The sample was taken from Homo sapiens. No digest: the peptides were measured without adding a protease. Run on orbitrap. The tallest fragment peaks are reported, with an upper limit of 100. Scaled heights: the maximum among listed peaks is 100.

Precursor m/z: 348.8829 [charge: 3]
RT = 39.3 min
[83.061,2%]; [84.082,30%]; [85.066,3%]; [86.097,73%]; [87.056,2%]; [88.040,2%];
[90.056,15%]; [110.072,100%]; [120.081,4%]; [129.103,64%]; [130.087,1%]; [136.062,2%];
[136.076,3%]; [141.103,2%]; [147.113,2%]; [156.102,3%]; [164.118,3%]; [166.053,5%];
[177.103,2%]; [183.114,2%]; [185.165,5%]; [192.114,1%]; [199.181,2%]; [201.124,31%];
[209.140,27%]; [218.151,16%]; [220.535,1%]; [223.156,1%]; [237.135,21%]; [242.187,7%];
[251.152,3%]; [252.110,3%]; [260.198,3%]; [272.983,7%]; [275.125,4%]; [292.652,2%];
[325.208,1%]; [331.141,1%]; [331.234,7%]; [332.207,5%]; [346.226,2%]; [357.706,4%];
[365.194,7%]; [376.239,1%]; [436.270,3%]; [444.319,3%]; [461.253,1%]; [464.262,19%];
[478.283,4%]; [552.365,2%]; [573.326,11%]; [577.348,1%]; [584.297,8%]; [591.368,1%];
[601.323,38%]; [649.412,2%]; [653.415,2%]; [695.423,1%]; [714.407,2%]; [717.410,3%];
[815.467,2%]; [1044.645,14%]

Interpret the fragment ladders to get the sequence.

With a charge of 3+, the precursor at m/z 348.8829 amounts to 1043.627 Da as a neutral molecule.

y ions: C-terminus first, starting mass water plus a proton (19.018):
y1 90.056: +71.038 = A
y2 218.151: +128.095 = K
y3 331.234: +113.083 = L/I
y4 444.319: +113.085 = L/I
y6 695.423: +251.104 = possibly H + N (order not shown)
Beyond the last y ion, up to the whole peptide (MH+): 349.21 = a gap, not read here

With a proton (1.007) as the starting point, the b ladder from the N-terminus reads:
b2 237.135: +236.128 = possibly H + V (order not shown)
b4 464.262: +227.127 = possibly A + R, or L/I + N, or Q + V (order not shown)
b5 601.323: +137.061 = H
b6 714.407: +113.084 = L/I
Remainder from the last b ion to MH+ minus water: 312.22 = possibly R + R

From b 237.135, y 695.423 and the neutral mass: 113.08 = L/I
From b 464.262, y 695.423 and the neutral mass: 114.04 = N

Combined: (236.128 Da)LNHLLKA. These steps give only the mass of each gap. Leu and Ile weigh the same, so both are written L.

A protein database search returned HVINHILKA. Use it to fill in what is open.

The gap of 236.128 is HV, calculated 236.127.
The peptide's calculated mass is 1043.624 Da.

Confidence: confident
Fragment assignments: 110.072 -> imm. H; 86.097 -> imm. L/I; 601.323 -> b5; 201.124 -> y2-NH3; 84.082 -> imm. K-NH3; 209.140 -> a2; 237.135 -> b2; 464.262 -> b4; 218.151 -> y2; 90.056 -> y1; 573.326 -> a5; 584.297 -> b5-NH3; 365.194 -> internal INH; 242.187 -> internal LK; 331.234 -> y3; 332.207 -> b3-H2O; 357.706 -> b6(2+); 444.319 -> y4; 251.152 -> internal HI; 252.110 -> internal NH; 436.270 -> a4; 87.056 -> imm. N; 292.652 -> b5-NH3(2+); 714.407 -> b6; 695.423 -> y6; 223.156 -> internal HI-CO